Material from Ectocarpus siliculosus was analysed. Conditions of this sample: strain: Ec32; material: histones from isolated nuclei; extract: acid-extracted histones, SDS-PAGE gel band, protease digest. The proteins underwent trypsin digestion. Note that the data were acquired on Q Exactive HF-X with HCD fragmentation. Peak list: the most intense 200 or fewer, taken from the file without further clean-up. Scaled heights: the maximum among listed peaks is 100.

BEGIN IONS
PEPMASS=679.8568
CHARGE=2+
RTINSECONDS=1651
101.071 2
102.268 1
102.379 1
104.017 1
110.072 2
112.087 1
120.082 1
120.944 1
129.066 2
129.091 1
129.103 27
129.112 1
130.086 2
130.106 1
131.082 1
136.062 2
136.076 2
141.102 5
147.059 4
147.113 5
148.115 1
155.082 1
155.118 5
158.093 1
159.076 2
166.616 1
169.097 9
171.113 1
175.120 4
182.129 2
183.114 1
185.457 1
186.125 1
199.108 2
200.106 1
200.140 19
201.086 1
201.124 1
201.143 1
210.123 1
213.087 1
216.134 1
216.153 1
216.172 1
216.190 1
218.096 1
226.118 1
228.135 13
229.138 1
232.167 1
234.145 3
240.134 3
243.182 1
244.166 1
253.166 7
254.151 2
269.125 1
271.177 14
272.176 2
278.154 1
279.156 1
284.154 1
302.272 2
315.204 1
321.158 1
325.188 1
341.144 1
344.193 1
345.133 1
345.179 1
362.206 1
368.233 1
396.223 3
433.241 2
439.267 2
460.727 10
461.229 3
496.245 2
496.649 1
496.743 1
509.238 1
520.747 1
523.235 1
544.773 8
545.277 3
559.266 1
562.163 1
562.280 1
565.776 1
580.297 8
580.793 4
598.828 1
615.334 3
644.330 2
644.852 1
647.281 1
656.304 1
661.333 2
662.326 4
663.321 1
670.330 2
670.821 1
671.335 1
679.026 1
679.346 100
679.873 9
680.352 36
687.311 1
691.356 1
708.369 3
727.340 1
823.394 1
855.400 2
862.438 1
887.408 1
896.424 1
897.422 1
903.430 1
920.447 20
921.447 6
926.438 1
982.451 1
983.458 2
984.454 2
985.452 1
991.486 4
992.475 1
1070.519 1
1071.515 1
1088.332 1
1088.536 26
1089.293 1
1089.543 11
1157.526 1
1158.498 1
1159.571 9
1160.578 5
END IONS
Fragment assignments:
ion	m/z
imm(Q)	101.07
imm(F)	120.08
y1-H2O	129.10
y1-NH3	130.09
y1-H2O iso1	130.11
AP-CO internal	141.10
y1	147.11
y1 iso1	148.12
AP internal	169.10
b2-H2O	182.13
b2-NH3	183.11
b2	200.14
b2 iso1	201.14
PD internal	213.09
y2-H2O	216.13
y2	234.15
APA internal	240.13
a3	243.18
b3-H2O	253.17
b3-NH3	254.15
b3	271.18
PDQ internal	341.14
y3-H2O	344.19
y3-NH3	345.18
y3	362.21
b4	368.23
y4	433.24
b5	439.27
y8^2+	460.73
y8^2+ iso1	461.23
y9^2+	496.25
y9^2+ iso1	496.74
PAPDQ internal	509.24
y10^2+	544.77
y10^2+ iso1	545.28
y11^2+	580.30
y11^2+ iso1	580.79
PAPDQF internal	656.30
PDQFAQ internal	687.31
y6	708.37
y7	823.39
y8	920.45
y8 iso1	921.45
y9	991.49
y10-H2O	1070.52
y10-NH3	1071.52
y10	1088.54
y10 iso1	1089.54
y11	1159.57
y11 iso1	1160.58
ID: AKAPAPDQFAQSK, probability 99%
PTMs: none
Molecular formula: C60H95N17O19
Theoretical neutral mass: 1357.6990 Da
Error: +0.0 ppm
Share of listed intensity explained: 49%
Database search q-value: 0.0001
From protein: Uncharacterized protein (Esi_0021_0044, D7FR40)
Protein's organism: Ectocarpus siliculosus
Neutral mass: 1357.699 Da
Stretches of unproven order: A1-K2, Q8-F9